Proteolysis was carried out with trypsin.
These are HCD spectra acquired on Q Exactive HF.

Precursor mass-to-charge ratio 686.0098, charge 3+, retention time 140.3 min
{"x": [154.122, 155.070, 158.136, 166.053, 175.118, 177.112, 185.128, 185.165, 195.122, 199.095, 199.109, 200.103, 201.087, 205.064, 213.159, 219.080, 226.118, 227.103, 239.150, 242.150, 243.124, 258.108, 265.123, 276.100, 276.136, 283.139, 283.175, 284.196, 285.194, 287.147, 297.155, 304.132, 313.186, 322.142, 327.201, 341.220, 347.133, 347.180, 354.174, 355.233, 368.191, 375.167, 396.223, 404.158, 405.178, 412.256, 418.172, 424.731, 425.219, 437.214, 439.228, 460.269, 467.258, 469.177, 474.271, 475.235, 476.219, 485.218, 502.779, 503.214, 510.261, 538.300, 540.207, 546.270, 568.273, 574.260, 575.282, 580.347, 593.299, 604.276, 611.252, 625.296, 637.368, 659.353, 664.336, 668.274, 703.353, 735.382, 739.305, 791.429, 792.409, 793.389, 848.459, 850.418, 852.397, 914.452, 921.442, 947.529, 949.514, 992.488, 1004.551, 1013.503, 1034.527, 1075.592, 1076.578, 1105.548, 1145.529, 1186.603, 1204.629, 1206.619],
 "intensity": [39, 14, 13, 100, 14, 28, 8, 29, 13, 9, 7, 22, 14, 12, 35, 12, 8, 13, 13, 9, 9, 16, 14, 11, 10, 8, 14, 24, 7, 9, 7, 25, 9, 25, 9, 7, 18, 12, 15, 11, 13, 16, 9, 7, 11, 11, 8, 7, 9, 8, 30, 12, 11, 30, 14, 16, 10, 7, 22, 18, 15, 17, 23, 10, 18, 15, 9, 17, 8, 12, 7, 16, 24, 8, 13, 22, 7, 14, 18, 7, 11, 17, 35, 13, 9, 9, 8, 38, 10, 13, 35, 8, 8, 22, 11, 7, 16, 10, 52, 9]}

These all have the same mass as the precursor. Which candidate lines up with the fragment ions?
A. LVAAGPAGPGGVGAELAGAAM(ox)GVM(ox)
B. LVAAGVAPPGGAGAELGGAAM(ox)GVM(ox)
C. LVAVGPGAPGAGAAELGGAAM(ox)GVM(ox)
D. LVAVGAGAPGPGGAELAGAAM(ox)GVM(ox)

Final answer: A, LVAAGPAGPGGVGAELAGAAM(ox)GVM(ox). Compare the matched b and y ions: 21 for A, 11 for B, 10 for C and 15 for D.

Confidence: 99%
Fragment annotation: 166.053 (y1), 265.123 (y2), 322.142 (y3), 469.177 (y4), 540.207 (y5), 611.252 (y6), 668.274 (y7), 739.305 (y8), 852.397 (y9), 213.159 (b2), 284.196 (b3), 355.233 (b4), 412.256 (b5), 580.347 (b7), 637.368 (b8), 791.429 (b10), 848.459 (b11), 947.529 (b12), 1004.551 (b13), 1075.592 (b14), 1204.629 (b15), 304.132 (y3-H2O), 405.178 (y4-CH4SO), 476.219 (y5-CH4SO), 604.276 (y7-CH4SO), 1186.603 (b15-H2O), 185.165 (a2), 200.103 (int. AAG), 226.118 (int. AGP), 242.150 (int. VAA), 258.108 (int. GAE), 276.100 (int. AM(ox)G), 283.139 (int. GPAG), 297.155 (int. AAGP), 313.186 (int. LAGA), 368.191 (int. PGGVG), 375.167 (int. AM(ox)GV), 437.214 (int. PAGPGG), 439.228 (int. PGGVGA)